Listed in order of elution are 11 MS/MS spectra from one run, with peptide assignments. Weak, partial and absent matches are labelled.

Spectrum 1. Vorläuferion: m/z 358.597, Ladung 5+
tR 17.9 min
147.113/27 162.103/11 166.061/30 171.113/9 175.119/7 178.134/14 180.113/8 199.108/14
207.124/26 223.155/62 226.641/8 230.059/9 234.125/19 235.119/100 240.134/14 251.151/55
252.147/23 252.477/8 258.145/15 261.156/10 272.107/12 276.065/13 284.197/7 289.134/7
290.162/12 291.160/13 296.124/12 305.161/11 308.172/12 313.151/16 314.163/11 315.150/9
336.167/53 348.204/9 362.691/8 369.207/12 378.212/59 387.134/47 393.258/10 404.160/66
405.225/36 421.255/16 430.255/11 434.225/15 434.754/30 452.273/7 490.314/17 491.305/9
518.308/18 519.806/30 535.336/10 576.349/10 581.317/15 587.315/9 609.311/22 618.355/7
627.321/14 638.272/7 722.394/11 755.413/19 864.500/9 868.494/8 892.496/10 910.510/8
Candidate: KC[Carbamidomethyl]DPHIGLLHR[Dimethyl]GTEK (prob. 90%)
Calculated monoisotopic mass: 1787.9465 Da | Measured neutral mass: 1787.949 Da
Annotated peaks:
404.160 b_3
378.212 y_6(2+)
387.134 b_3-NH3
405.225 internal-PHIG
519.806 y_9(2+)
434.754 y_7(2+)
147.113 y_1
755.413 y_6
518.308 internal-PHIGL
421.255 internal-HIGL
258.145 y_2-H2O
434.225 y_4
369.207 y_6-H2O(2+)
272.107 b_2-NH3
308.172 internal-HIG
430.255 y_11(3+)
576.349 y_10(2+)
348.204 internal-PHI
252.477 y_6(3+)
868.494 y_7
618.355 y_5
284.197 internal-IGL
289.134 b_2
638.272 b_5

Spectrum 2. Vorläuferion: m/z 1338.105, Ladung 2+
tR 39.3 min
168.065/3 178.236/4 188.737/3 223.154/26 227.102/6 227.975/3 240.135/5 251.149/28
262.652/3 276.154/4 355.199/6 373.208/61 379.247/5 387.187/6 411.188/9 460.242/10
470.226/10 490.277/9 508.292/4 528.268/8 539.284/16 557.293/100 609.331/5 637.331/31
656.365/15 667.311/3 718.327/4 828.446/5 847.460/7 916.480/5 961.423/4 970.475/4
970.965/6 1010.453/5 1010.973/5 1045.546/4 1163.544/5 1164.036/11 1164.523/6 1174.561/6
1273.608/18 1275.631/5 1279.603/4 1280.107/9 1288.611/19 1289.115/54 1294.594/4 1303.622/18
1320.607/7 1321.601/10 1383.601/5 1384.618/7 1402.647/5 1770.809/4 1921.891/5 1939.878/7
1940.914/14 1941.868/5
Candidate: HIKEEPLS[Phospho]EEEPC[Carbamidomethyl]TSTAVPSPEK picked at isotope +1 (prob. 99%)
Calculated monoisotopic mass: 2673.1881 Da | Measured neutral mass: 2674.195 Da (M+1 peak)
Annotated peaks:
557.293 y_5
373.208 y_3
1289.115 prec-H3PO4(2+) 13C
637.331 b_5
251.149 b_2
223.154 a_2
1288.611 prec-H3PO4(2+)
1273.608 y_12
1303.622 b_11-H3PO4
539.284 y_5-H2O
656.365 y_6
1164.036 y_21-H3PO4(2+) 13C
460.242 y_4
490.277 b_4-H2O
411.188 internal-PSPE
1384.618 y_13-H2O
1939.878 y_18-H3PO4
847.460 b_7
387.187 internal-KEE
355.199 y_3-H2O
227.102 internal-EP
1174.561 b_10-H3PO4
916.480 b_8-H3PO4
1383.601 b_11-H2O
379.247 b_3
1010.453 b_18-H3PO4(2+)
828.446 y_8
1402.647 y_13
1163.544 y_21-H3PO4(2+)
1045.546 b_9-H3PO4
508.292 b_4
276.154 y_2

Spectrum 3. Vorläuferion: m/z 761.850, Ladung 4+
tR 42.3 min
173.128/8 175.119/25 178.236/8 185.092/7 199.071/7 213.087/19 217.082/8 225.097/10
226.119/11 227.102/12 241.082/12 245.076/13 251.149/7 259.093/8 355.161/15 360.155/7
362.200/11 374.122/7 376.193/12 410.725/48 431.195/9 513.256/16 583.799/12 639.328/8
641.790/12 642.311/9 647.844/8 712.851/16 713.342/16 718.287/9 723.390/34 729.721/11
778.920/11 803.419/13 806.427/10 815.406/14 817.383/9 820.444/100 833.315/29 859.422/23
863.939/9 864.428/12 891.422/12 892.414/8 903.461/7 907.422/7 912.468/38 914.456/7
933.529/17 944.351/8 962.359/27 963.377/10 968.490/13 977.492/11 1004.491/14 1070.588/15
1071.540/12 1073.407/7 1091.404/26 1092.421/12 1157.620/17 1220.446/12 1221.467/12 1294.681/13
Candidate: KDESEEDEEEPDFAVHSHLPPLHSNR picked at isotope +1 (prob. 99%)
Calculated monoisotopic mass: 3042.3591 Da | Measured neutral mass: 3043.371 Da (M+1 peak)
Annotated peaks:
820.444 y_7
410.725 y_7(2+)
912.468 y_16(2+)
723.390 y_6
833.315 b_7
962.359 b_8
1091.404 b_9
175.119 y_1
213.087 internal-PD
1157.620 y_10
933.529 y_8
513.256 y_4
355.161 b_3-H2O
1070.588 y_9
1294.681 y_11
245.076 internal-DE
803.419 y_7-NH3
968.490 y_17-NH3(2+)
376.193 y_3
241.082 internal-EE-H2O
227.102 b_2-NH3
1220.446 b_10
226.119 b_2-H2O
362.200 y_6(2+)
225.097 internal-HS
806.427 y_14(2+)
718.287 b_6
431.195 internal-PDFA
863.939 y_15(2+)
647.844 y_11(2+)
259.093 internal-EE
217.082 internal-ES
944.351 b_8-H2O
639.328 y_11-NH3(2+)
199.071 internal-ES-H2O
360.155 internal-PDF
251.149 internal-HL
185.092 internal-PD-CO
903.461 y_16-H2O(2+)
374.122 internal-EED

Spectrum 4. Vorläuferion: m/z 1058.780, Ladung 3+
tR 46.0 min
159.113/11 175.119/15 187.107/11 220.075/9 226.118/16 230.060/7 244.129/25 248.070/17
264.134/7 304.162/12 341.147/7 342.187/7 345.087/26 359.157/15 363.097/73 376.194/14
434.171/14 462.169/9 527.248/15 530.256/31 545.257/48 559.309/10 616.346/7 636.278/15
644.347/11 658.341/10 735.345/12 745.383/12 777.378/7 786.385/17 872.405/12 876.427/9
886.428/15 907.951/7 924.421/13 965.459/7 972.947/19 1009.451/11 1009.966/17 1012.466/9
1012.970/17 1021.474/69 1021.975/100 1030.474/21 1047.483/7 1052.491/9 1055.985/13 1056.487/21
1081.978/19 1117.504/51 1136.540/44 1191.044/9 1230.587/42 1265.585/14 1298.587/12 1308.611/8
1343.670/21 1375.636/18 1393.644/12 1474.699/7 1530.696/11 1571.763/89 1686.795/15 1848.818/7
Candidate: C[Carbamidomethyl]SDVSELSSS[Phospho]PPGPYHQEPYMSKPEER picked at isotope +1 (prob. 95%)
Calculated monoisotopic mass: 3172.3155 Da | Measured neutral mass: 3173.318 Da (M+1 peak)
Annotated peaks:
1021.975 y_17(2+) 13C
363.097 b_3
1021.474 y_17(2+)
1136.540 y_9
530.256 y_4
345.087 b_3-H2O
1056.487 y_18-H3PO4(2+) 13C
972.947 y_16(2+)
1375.636 y_11-H2O
248.070 b_2
1012.970 y_17-NH3(2+)
175.119 y_1
1265.585 y_10
434.171 a_4
924.421 y_15(2+)
1055.985 y_18-H3PO4(2+)
745.383 y_6
1393.644 y_11
304.162 y_2
1530.696 y_12
876.427 y_7
220.075 a_2
1012.466 y_17-H2O(2+)
462.169 b_4
230.060 b_2-H2O

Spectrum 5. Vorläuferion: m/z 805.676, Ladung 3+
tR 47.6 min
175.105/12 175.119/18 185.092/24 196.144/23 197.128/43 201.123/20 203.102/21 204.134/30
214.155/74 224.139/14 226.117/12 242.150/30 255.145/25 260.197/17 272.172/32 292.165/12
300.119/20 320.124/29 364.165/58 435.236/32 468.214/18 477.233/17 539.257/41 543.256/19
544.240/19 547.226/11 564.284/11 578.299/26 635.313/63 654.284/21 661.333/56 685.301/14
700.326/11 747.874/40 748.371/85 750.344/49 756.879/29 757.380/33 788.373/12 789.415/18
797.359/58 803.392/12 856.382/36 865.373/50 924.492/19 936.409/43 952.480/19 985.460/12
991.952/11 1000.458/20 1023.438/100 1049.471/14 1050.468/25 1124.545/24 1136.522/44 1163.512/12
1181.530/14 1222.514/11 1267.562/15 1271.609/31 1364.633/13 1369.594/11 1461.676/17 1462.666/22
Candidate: SPDPERSS[Phospho]PPM[Oxidation]LSADDAEYPR picked at isotope +2 (prob. 80%); or SPDPERS[Phospho]SPPM[Oxidation]LSADDAEYPR picked at isotope +2 (prob. 15%)
The fragments leave the site open.
Measured neutral mass: 2414.006 Da (M+2 peak)
Annotated peaks, assuming the first:
1023.438 y_9
635.313 y_5
865.373 y_7
750.344 y_6
1136.522 y_10
936.409 y_8
272.172 y_2
435.236 y_3
255.145 y_2-NH3
185.092 b_2
300.119 b_3
468.214 b_9-H3PO4(2+)
175.119 y_1
564.284 y_4

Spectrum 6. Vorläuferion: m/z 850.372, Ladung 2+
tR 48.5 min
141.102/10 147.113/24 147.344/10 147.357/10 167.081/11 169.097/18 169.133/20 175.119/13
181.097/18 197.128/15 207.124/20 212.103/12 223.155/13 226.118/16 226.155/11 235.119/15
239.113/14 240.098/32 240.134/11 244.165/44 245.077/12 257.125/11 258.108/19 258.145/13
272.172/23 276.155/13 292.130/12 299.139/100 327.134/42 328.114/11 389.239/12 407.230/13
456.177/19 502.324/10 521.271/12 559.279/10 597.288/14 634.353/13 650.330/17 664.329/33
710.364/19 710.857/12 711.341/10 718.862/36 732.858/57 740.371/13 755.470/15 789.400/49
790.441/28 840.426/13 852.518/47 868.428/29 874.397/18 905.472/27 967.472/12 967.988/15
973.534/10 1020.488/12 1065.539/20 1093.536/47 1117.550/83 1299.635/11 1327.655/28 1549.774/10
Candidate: EDTSSC[Carbamidomethyl]S[Phospho]PPGVLLEK picked at isotope +1 (prob. 25%); or EDTSS[Phospho]C[Carbamidomethyl]SPPGVLLEK picked at isotope +1 (prob. 25%); or EDTS[Phospho]SC[Carbamidomethyl]SPPGVLLEK picked at isotope +1 (prob. 20%); or EDT[Phospho]SSC[Carbamidomethyl]SPPGVLLEK picked at isotope +1 (prob. 15%)
The fragments leave the site open.
Measured neutral mass: 1698.729 Da (M+1 peak)
Annotated peaks, assuming the first:
852.518 y_8
147.113 y_1
755.470 y_7
258.145 y_2-H2O
276.155 y_2
389.239 y_3
245.077 b_2
328.114 b_3-H2O
502.324 y_4

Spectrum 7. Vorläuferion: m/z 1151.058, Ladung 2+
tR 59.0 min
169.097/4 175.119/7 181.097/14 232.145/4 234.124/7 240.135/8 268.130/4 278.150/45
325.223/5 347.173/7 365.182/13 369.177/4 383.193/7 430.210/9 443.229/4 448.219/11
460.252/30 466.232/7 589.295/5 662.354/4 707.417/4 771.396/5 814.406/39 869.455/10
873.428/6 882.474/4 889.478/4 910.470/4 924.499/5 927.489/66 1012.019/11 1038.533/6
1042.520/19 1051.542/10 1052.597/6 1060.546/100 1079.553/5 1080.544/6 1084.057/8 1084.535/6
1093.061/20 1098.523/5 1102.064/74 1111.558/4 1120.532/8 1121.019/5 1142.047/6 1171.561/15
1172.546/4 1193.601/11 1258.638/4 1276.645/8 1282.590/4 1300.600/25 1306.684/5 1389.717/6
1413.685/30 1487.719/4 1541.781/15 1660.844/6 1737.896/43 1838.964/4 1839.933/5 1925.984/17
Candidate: T[Phospho]PPSTPVKLEEDLPQEPTSR (prob. 99%)
Calculated monoisotopic mass: 2300.0937 Da | Measured neutral mass: 2300.101 Da | Cleavage: one end was not made by the enzyme
Annotated peaks:
1060.546 y_19(2+)
1102.064 prec-H3PO4(2+)
927.489 y_8
278.150 b_3-H3PO4
1737.896 y_15
814.406 y_7
460.252 y_4
1413.685 y_12
1300.600 y_11
1042.520 y_9
1925.984 y_17
1171.561 y_10
1541.781 y_13
181.097 b_2-H3PO4
365.182 b_4-H3PO4
1012.019 y_18(2+)
869.455 y_15(2+)
1051.542 y_19-H2O(2+)
1276.645 b_12-H3PO4
466.232 b_5-H3PO4
383.193 internal-PPST
175.119 y_1
1389.717 b_13-H3PO4
1142.047 prec-H2O(2+)
325.223 internal-PVK
589.295 y_5
771.396 y_13(2+)
1838.964 y_16
662.354 b_7-H3PO4
1282.590 y_11-H2O
910.470 y_8-NH3
1487.719 b_13
443.229 y_4-NH3

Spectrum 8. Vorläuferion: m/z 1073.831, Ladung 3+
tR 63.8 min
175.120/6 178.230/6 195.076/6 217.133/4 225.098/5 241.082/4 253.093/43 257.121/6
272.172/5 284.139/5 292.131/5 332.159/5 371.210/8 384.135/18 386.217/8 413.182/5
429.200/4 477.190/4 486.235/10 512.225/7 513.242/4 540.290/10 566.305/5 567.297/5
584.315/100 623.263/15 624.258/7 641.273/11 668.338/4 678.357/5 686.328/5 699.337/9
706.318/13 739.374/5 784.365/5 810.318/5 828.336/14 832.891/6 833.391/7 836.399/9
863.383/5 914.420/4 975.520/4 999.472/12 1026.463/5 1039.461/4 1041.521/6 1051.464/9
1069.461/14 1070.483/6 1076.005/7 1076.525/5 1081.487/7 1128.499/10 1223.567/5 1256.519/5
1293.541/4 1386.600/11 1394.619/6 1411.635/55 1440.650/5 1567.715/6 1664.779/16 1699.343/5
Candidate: DHMKEPTETPGPFSPGVPWEYHDPTPNR picked at isotope +1 (prob. 99%)
Calculated monoisotopic mass: 3217.4563 Da | Measured neutral mass: 3218.471 Da (M+1 peak)
Annotated peaks:
584.315 y_5
1411.635 y_11
253.093 b_2
384.135 b_3
1664.779 y_14
623.263 b_5-H2O
1069.461 b_9
706.318 y_11(2+)
999.472 y_8
641.273 b_5
1128.499 y_9
486.235 internal-MKEP
836.399 y_7
1051.464 b_9-H2O
699.337 y_6
386.217 y_3
833.391 y_14(2+) 13C
512.225 b_4
175.120 y_1
1567.715 y_13
832.891 y_14(2+)
1394.619 y_11-NH3
566.305 y_5-H2O
284.139 internal-PW
225.098 a_2
784.365 y_13(2+)
413.182 internal-PWE
567.297 y_5-NH3
332.159 internal-PFS
429.200 internal-PTET

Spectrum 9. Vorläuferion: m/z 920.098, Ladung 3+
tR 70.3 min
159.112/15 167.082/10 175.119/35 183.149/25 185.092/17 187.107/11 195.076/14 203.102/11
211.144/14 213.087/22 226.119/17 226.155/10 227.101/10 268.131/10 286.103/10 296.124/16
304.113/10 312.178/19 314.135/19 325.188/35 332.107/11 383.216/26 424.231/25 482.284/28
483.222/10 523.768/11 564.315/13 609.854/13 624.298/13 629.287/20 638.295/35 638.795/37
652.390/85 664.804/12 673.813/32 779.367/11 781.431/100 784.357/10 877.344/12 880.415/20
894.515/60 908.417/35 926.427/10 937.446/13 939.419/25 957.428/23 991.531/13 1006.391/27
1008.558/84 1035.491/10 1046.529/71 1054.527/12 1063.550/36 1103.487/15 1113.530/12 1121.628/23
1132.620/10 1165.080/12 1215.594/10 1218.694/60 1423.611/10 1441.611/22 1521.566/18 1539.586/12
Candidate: ETTSDPSRT[Phospho]PEEEPLNLEGLVAHR picked at isotope +1 (prob. 65%); or ETTSDPS[Phospho]RTPEEEPLNLEGLVAHR picked at isotope +1 (prob. 30%)
The fragments leave the site open.
Measured neutral mass: 2757.272 Da (M+1 peak)
Annotated peaks, assuming the first:
781.431 y_7
652.390 y_6
1008.558 y_9
1218.694 y_11
894.515 y_8
1063.550 y_19-H3PO4(2+)
325.188 internal-PLN
175.119 y_1
482.284 y_4
383.216 y_3
183.149 internal-PL-CO
957.428 b_9-H3PO4
1441.611 b_13-H3PO4
213.087 b_2-H2O
314.135 b_3-H2O
312.178 y_2
1521.566 b_13-H2O
185.092 internal-PS
211.144 internal-PL
991.531 y_9-NH3
609.854 y_11(2+)
1539.586 b_13
203.102 a_2
304.113 internal-TSD
167.082 internal-PS-H2O
227.101 internal-PE
286.103 internal-TSD-H2O

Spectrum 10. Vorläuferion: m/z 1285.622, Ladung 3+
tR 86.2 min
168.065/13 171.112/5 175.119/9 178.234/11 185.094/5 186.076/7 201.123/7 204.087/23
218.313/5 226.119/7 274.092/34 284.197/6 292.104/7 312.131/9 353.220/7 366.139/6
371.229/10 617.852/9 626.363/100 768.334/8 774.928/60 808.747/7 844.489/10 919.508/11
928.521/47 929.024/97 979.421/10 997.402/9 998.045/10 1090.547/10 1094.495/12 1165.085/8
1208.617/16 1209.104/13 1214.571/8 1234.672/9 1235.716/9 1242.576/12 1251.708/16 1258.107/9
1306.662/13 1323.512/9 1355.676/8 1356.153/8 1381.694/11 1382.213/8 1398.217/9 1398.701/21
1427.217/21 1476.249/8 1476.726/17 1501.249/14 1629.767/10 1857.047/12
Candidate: GLLSQNGSFGPSPVSGGEC[Carbamidomethyl]S[Phospho]PPLPAEPPGRPLSATLSR picked at isotope +1 (prob. 20%); or GLLSQNGSFGPS[Phospho]PVSGGEC[Carbamidomethyl]SPPLPAEPPGRPLSATLSR picked at isotope +1 (prob. 20%); or GLLSQN[Deamidated]GS[Phospho]FGPSPVSGGEC[Carbamidomethyl]SPPLPAEPPGRPLSATLSR (prob. 15%); or GLLSQNGSFGPSPVS[Phospho]GGEC[Carbamidomethyl]SPPLPAEPPGRPLSATLSR picked at isotope +1 (prob. 5%)
Measured neutral mass: 3853.844 Da (M+1 peak)
Annotated peaks, assuming the first:
626.363 y_12(2+)
929.024 y_18(2+) 13C
774.928 y_15(2+)
928.521 y_18(2+)
1251.708 y_12
371.229 b_4
844.489 y_8
1398.217 y_28-H3PO4(2+)
175.119 y_1
617.852 y_12-NH3(2+)
353.220 b_4-H2O
284.197 b_3
171.112 b_2

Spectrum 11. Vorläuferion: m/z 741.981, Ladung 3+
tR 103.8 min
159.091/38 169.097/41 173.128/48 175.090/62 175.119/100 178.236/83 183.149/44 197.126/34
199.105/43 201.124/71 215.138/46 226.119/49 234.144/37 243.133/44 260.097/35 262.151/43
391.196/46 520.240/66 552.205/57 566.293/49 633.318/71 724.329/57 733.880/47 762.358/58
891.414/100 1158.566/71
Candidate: AMS[Phospho]MASILTN[Deamidated]TMEELEESR (prob. 55%); or AMSMAS[Phospho]ILTNTMEELEESR picked at isotope +1 (prob. 10%); or AMSMASILTNT[Phospho]MEELEESR picked at isotope +1 (prob. 10%); or AMS[Phospho]MASILTNTMEELEESR picked at isotope +1 (prob. 10%)
Measured neutral mass: 2222.921 Da
Annotated peaks, assuming the first:
891.414 y_7
175.119 y_1
633.318 y_5
520.240 y_4
175.090 a_2
762.358 y_6
391.196 y_3
262.151 y_2

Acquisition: Sample: Mus musculus. The sample: strain: C57; material: sensorimotor cortex homogenate; treatment: alpha-synuclein preformed fibrils; time: 3 months post-injection; extract: phosphopeptide enrichment (PolyMAC). Cleaved with trypsin. The mass spectrometer used was Orbitrap Fusion Lumos, with HCD as the fragmentation method.